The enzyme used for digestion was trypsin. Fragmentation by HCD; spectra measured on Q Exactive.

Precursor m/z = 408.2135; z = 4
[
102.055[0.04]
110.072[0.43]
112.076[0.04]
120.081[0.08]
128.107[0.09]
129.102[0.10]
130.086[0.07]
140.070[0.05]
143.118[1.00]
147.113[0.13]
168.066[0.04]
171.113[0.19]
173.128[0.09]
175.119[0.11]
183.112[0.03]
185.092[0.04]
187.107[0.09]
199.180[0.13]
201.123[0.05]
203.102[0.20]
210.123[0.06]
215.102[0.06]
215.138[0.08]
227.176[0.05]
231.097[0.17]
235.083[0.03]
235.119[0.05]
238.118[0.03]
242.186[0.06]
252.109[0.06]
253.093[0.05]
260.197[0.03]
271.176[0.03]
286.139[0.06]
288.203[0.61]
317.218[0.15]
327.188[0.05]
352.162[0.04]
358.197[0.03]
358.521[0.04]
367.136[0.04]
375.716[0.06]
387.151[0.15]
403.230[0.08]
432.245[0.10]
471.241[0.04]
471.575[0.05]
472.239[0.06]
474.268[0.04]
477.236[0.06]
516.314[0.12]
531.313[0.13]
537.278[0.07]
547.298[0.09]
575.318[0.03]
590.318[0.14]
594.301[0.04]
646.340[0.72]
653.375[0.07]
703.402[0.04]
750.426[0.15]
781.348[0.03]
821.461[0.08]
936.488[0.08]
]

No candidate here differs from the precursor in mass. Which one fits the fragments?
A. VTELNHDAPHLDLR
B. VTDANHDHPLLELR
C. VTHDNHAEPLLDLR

Chosen: A (VTELNHDAPHLDLR).

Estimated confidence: 99%
Fragment assignments:
102.055,Imm-E
110.072,Imm-H
173.128,a2
175.119,y1
183.112,b2-H2O
201.123,b2
271.176,y2-NH3
288.203,y2
327.188,y5 2+
358.521,y9 3+
367.136,NHD internal
375.716,y6 2+
403.230,y3
516.314,y4
537.278,y9 2+
594.301,y10 2+
653.375,y5
750.426,y6
821.461,y7
936.488,y8